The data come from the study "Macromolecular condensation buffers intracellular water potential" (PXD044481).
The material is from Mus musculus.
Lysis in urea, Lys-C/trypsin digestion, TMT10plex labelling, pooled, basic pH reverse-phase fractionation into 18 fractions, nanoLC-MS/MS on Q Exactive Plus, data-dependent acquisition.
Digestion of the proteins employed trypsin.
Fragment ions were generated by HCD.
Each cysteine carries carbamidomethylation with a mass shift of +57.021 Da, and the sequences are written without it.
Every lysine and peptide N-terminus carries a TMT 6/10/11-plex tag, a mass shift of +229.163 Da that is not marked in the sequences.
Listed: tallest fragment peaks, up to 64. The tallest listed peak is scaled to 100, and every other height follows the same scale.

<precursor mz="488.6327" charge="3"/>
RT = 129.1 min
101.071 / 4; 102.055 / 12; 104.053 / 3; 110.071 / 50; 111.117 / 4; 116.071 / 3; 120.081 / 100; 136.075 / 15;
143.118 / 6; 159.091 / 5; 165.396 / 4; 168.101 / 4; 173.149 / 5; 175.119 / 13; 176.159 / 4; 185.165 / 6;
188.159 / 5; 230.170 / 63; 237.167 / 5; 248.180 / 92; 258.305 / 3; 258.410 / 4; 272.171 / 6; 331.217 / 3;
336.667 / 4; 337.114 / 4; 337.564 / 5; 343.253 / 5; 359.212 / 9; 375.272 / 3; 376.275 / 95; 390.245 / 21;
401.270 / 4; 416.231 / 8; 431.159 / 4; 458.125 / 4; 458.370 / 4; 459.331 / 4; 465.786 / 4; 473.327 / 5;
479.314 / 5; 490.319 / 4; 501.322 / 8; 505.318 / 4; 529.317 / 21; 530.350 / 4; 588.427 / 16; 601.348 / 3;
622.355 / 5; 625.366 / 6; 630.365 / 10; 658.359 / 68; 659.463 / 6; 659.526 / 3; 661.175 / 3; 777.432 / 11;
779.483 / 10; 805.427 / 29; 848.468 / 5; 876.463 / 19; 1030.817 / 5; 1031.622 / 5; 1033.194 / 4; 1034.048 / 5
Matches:
1. EGLEFAVIK | confident
Modified residues: only the fixed ones | Formula: C63[13C]8H116N12[15N]2O18 | Calculated mass: 1462.8801 Da | Precursor error: -2.6 ppm | Bonds covered: 7 of 8 | Taxon: Mus musculus
Explained peaks: y1 (376.275), y3 (588.427), y4 (659.463), b1 (359.212), b2 (416.231), b3 (529.317), b4 (658.359), b5 (805.427), b6 (876.463), y7-17 (1031.622), a1 (331.217), a3 (501.322), a4 (630.365), a5 (777.432), a6 (848.468), imm E (102.055), imm F (120.081), intact tag (230.170)